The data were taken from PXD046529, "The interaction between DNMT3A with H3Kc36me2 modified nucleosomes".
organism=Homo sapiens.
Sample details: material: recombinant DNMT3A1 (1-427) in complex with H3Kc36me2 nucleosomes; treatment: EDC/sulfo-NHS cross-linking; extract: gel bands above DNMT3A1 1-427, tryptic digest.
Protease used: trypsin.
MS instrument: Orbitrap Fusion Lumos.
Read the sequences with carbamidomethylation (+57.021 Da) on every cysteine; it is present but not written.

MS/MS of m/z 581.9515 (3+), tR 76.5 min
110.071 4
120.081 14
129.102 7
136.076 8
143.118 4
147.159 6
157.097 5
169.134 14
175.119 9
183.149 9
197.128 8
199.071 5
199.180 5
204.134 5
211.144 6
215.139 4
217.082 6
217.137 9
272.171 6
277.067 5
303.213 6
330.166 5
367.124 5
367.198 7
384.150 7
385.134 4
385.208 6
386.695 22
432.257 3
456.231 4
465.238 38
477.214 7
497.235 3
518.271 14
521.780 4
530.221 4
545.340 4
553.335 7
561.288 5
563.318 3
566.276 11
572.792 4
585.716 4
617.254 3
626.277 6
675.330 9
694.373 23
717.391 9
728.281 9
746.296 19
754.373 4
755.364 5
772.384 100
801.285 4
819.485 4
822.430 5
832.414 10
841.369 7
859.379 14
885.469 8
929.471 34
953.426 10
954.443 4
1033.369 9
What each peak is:
m/z 561.288: y5
m/z 675.330: y6 +N
m/z 772.384: y7 +P
m/z 386.695: y7++
m/z 885.469: y8 +L
m/z 530.221: b6
m/z 617.254: b7 +S
m/z 746.296: b8 +E
m/z 859.379: b9 +L
m/z 129.102: y1-H2O
m/z 754.373: y7-H2O
m/z 755.364: y7-NH3
m/z 384.150: b4-H2O
m/z 385.134: b4-NH3
m/z 728.281: b8-H2O
m/z 841.369: b9-H2O
m/z 330.166: internal SEL
m/z 497.235: internal PNGDL
m/z 626.277: internal PNGDLE
Candidate: AQDSGASELLPNGDLEK (0.90)
Modifications: none | Formula: C72H118N20O30 | Calculated monoisotopic mass: 1742.8323 Da | Precursor error: +0.2 ppm | Intensity explained: 39% | Bond coverage: 7 of 16 | Protein's organism: Homo sapiens | Measured neutral mass: 1742.833 Da